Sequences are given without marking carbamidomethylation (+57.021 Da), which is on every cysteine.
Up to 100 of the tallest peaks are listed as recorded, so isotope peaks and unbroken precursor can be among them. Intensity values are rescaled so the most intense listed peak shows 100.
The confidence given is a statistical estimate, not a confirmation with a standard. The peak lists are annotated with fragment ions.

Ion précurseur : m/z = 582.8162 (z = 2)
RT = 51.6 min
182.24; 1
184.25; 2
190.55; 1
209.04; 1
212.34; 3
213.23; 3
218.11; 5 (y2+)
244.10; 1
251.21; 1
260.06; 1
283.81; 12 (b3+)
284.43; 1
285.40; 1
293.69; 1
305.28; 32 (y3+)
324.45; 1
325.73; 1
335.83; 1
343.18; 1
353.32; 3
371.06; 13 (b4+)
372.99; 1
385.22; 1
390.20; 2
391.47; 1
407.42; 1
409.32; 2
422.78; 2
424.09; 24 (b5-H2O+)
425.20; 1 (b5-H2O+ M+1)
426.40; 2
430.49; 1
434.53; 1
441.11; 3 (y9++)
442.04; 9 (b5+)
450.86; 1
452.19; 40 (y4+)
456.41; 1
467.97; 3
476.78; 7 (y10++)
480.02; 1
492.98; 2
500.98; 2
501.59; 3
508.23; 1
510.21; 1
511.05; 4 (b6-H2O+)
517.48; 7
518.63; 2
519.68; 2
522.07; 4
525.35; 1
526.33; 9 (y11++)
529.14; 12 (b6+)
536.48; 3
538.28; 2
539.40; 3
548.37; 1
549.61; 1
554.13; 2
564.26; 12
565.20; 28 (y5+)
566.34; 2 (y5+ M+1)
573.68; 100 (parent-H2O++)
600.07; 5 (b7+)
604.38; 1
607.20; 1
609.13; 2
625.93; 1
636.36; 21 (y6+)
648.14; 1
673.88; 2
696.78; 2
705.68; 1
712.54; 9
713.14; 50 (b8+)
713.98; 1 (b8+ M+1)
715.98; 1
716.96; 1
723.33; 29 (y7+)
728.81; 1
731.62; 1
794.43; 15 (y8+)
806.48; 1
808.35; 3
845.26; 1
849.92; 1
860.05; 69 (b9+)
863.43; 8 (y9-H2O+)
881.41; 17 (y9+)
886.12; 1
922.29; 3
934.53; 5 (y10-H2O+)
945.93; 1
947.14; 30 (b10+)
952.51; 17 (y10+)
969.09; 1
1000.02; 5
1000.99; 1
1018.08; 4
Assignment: (+42.01)-AVASASALFSAK - near certain
Modified residues: acetylation on the N-terminus; Elemental formula: C52H85N13O17; Calculated monoisotopic mass: 1163.6186 Da; Precursor error: -0.7 ppm; Matched intensity: 80%; Protein's organism: Oryza sativa; Precursor neutral mass: 1163.618 Da; Residues the ladder does not order: A11-K12

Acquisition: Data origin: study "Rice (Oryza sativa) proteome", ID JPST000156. In terms of species, the sample is from Oryza sativa. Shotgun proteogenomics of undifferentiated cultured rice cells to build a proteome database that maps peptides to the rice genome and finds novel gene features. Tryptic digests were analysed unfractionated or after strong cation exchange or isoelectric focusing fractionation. Experimental condition: material: undifferentiated cultured cells; extract: tryptic digest; fraction: SCX flow-through. The digestion used trypsin. Note that the data were acquired on LTQ Orbitrap with CID fragmentation. Fragment tolerance: 0.5 m/z.